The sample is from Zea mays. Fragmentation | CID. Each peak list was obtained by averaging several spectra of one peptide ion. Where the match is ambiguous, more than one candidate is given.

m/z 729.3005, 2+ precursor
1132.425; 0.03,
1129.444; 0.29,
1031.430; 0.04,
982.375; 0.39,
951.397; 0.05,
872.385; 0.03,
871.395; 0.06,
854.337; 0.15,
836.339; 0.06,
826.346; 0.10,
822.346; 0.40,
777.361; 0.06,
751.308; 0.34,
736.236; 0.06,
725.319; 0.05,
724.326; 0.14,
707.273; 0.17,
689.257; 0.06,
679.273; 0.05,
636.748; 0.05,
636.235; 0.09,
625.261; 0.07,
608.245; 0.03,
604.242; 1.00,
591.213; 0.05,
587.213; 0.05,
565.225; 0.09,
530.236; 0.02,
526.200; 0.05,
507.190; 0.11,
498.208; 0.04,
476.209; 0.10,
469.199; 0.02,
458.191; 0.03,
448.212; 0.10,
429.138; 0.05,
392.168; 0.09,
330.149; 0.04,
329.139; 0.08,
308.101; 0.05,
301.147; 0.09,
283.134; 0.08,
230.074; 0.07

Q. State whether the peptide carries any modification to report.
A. Yes, the peptide has carbamidomethylation on C6, deamidation on N10 and carbamidomethylation on C12.

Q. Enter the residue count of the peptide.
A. 13 residues.

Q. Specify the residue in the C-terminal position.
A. Arginine, R.

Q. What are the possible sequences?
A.
- GDGVFC[Carbamidomethyl]AFPN[Deamidated]GC[Carbamidomethyl]R (99%)

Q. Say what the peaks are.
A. 230.074 b3, 301.147 a4, 308.101 FC[Carbamidomethyl] internal, 329.139 b4, 392.168 y3, 448.212 a5, 458.191 b5-H2O, 476.209 b5, 507.190 y4, 526.200 FC[Carbamidomethyl]AF internal, 565.225 y9++, 587.213 y5-NH3, 604.242 y5, 608.245 a6, 636.235 b6, 679.273 a7, 689.257 b7-H2O, 707.273 b7, 751.308 y6, 822.346 y7, 826.346 a8, 836.339 b8-H2O, 854.337 b8, 951.397 b9, 982.375 y8, 1129.444 y9

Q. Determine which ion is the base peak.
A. m/z 604.242 is y5: the last 5 residues (PNGCR), charge 1+.